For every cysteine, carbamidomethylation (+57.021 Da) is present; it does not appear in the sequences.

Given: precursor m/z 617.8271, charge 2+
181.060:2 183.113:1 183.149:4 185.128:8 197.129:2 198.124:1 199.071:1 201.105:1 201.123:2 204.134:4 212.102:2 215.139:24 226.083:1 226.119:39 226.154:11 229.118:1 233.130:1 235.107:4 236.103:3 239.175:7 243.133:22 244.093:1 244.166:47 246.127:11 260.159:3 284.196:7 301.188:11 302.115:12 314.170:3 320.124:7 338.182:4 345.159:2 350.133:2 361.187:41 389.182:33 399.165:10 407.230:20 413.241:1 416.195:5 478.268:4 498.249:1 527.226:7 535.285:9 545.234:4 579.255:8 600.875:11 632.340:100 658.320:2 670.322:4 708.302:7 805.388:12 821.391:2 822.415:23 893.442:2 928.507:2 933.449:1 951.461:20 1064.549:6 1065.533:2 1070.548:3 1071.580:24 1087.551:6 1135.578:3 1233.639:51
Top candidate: VAIEW[Trp->Kynurenin]PGAYPK
Estimated confidence: 0.90
Other candidates: none in contention
Error: +0.2 ppm | Share of listed intensity explained: 51% | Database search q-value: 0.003 | Order taken from the database: P10-K11
Fragment ions:
y2 244.166
y3 407.230
y4 478.268
y5 535.285
y6 632.340
y7 822.415
y8 951.461
y9 1064.549
y10 1135.578
b3 284.196
b4 413.241
y2-H2O 226.154
y7-NH3 805.388
y8-H2O 933.449
int. PGA 226.119
int. AIE 314.170
int. PGAY 389.182
int. W[Trp->Kynurenin]PGA 416.195

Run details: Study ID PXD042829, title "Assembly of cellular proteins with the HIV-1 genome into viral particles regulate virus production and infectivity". Derived from Homo sapiens. Cleavage enzyme: trypsin. Instrument = Q Exactive. Fragment m/z values are singly charged equivalents where a charge could be assigned, and as recorded otherwise.